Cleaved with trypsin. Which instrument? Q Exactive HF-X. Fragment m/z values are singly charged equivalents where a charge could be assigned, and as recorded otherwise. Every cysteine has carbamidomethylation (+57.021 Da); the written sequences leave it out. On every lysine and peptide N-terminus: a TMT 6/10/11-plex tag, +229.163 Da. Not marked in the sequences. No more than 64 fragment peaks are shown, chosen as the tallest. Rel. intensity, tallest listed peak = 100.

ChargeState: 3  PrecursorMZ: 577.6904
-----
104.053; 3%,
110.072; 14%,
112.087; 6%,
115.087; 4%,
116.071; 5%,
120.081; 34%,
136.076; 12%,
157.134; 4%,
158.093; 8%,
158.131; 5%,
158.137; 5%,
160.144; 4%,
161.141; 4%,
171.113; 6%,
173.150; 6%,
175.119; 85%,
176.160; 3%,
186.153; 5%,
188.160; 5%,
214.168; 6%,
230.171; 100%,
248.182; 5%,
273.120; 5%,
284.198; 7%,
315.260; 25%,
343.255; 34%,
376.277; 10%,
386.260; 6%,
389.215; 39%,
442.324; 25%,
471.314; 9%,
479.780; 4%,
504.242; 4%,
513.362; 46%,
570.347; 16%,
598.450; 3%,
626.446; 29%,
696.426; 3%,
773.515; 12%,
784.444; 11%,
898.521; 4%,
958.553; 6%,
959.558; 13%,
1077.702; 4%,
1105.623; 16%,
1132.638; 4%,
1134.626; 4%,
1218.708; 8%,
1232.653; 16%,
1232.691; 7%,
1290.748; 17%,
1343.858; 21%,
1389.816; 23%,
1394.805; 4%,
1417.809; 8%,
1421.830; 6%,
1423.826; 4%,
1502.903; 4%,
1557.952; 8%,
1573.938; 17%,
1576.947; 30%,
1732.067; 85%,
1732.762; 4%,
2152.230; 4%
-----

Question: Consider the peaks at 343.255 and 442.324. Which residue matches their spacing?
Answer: Observed 99.069, residue mass 99.068, matched to valine (V).

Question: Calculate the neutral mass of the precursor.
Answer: The neutral mass is 1730.049 Da, from (m/z − 1.00728) × 3.

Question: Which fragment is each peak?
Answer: {"y1": 175.119, "y3": 389.215, "y4": 504.242, "y6": 958.553, "y6^2+": 479.780, "y7": 1105.623, "y8": 1218.708, "b1": 343.255, "b2": 442.324, "b3": 513.362, "b4": 626.446, "b5": 773.515, "y1-17": 158.093, "y2-17": 273.120, "a1": 315.260, "a4": 598.450, "int VA": 171.113, "int VAL": 284.198, "int PKD": 570.347, "int PKDVD": 784.444, "Imm-R-17": 112.087, "Imm-F": 120.081, "intact tag": 230.171}

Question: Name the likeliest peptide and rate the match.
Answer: IVALFPKDVDR (prob. 99%)